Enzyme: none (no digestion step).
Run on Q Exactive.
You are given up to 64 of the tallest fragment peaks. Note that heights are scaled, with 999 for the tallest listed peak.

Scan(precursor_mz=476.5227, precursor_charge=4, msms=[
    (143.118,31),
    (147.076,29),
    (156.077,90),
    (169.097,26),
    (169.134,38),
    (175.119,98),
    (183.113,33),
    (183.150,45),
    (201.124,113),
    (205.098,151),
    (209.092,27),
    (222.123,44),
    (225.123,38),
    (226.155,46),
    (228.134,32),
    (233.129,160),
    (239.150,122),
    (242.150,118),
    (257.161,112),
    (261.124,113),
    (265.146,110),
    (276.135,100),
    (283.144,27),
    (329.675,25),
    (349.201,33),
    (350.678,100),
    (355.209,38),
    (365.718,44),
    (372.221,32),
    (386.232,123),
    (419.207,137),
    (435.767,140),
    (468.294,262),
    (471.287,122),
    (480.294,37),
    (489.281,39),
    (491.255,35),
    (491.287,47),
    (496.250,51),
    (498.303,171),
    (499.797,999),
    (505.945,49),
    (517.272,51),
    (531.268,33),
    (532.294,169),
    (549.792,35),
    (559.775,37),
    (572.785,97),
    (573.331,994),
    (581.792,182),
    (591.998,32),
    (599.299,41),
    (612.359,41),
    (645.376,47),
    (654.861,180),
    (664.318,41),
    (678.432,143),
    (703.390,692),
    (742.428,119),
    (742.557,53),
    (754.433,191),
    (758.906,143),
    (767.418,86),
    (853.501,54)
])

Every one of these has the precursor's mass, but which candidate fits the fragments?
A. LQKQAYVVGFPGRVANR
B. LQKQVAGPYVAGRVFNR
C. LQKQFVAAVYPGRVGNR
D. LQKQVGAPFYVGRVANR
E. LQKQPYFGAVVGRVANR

LQKQPYFGAVVGRVANR, labeled E. How many b and y ions does each candidate match? 5 for A, 5 for B, 7 for C, 6 for D and 11 for E.

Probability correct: 99%
Peak annotations:
175.119	y1
205.098	internal FG
225.123	b2-NH3
228.134	internal GAV
233.129	internal PY-CO
242.150	b2
257.161	internal QK
261.124	internal PY
276.135	internal FGA
386.232	y7 2+
435.767	y8 2+
471.287	y9 2+
480.294	b4-H2O
491.287	y10-NH3 2+
498.303	b4
499.797	y10 2+
573.331	y11 2+
654.861	y12 2+
703.390	y13 2+
754.433	y7-NH3
758.906	y14-NH3 2+
767.418	y14 2+
853.501	y8-NH3